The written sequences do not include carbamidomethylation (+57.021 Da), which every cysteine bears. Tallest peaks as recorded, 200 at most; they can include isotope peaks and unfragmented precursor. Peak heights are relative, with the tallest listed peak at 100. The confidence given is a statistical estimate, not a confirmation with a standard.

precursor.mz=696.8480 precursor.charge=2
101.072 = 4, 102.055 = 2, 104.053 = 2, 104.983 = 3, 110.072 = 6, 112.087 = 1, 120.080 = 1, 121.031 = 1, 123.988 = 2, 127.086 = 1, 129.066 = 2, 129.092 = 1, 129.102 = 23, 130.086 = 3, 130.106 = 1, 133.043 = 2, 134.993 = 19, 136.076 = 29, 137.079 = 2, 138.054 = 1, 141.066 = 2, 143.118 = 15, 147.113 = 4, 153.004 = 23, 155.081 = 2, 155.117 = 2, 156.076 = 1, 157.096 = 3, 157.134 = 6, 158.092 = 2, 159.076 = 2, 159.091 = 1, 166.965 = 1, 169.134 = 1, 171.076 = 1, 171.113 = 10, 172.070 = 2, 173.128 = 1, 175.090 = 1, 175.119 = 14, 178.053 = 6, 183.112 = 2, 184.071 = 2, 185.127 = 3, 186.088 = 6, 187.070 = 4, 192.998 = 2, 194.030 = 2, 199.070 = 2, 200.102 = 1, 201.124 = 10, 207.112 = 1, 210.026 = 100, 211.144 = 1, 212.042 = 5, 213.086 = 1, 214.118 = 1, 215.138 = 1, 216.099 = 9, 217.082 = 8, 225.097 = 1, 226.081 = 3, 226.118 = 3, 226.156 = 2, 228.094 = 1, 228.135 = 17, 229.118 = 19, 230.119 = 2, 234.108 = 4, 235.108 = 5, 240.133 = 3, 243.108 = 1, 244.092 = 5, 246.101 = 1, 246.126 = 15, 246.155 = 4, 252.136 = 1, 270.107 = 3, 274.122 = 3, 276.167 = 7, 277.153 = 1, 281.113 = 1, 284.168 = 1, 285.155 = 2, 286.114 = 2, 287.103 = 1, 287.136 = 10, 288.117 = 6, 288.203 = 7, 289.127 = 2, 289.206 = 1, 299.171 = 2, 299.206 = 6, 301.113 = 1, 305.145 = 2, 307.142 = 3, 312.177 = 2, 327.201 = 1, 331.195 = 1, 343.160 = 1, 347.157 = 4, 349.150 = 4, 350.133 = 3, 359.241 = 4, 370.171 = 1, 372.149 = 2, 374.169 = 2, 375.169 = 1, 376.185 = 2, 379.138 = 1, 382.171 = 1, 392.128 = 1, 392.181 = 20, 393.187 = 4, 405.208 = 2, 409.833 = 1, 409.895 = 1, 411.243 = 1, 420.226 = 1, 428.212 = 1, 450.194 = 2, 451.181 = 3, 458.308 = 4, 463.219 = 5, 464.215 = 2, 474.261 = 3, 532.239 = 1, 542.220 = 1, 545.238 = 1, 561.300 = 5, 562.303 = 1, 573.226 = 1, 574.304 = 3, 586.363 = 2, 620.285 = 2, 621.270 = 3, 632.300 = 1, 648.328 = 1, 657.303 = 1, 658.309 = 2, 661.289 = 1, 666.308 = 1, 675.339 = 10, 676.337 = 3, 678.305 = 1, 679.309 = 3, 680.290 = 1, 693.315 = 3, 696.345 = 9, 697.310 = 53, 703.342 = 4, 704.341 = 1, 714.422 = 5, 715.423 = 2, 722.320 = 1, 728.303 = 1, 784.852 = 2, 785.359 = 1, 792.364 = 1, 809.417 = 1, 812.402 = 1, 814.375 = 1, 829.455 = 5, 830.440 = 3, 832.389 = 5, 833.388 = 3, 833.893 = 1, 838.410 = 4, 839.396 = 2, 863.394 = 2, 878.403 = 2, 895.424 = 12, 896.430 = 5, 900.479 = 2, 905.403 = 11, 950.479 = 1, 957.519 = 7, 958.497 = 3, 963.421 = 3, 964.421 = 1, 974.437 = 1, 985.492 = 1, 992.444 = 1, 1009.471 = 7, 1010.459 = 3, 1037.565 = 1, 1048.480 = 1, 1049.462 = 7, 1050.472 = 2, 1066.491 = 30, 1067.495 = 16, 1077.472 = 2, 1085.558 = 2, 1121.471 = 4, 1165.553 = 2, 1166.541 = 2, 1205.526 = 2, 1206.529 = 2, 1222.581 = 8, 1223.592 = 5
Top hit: AVGVGNGYNSGELR [near certain]
Calculated monoisotopic mass: 1391.6793 Da; Error: +1.5 ppm; Explained intensity: 27%; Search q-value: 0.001; Cleavage: one end was not made by the enzyme
Labelled peaks: 102.055 [imm. E], 112.087 [imm. R-NH3], 136.076 [imm. Y], 137.079 [imm. Y isotope], 143.118 [a2], 158.092 [y1-NH3], 171.113 [b2], 175.119 [y1], 214.118 [internal-GVG], 228.135 [b3], 288.203 [y2], 289.206 [y2 isotope], 299.206 [a4], 327.201 [b4], 474.261 [y4], 561.300 [y5], 562.303 [y5 isotope], 658.309 [y6-NH3], 675.339 [y6], 676.337 [y6 isotope], 814.375 [b9-H2O], 832.389 [b9], 833.388 [b9 isotope], 838.410 [y7], 878.403 [y8-NH3], 895.424 [y8], 896.430 [y8 isotope], 992.444 [y9-NH3], 1009.471 [y9], 1048.480 [y10-H2O], 1049.462 [y10-NH3], 1050.472 [y10-NH3 isotope], 1066.491 [y10], 1067.495 [y10 isotope], 1165.553 [y11], 1222.581 [y12], 1223.592 [y12 isotope]

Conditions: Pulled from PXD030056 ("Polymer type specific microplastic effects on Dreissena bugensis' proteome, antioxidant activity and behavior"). Sample species: Dreissena rostriformis bugensis. Recorded for this sample: material: digestive gland. Proteolysis: trypsin. The mass spectrometer was Q Exactive HF-X.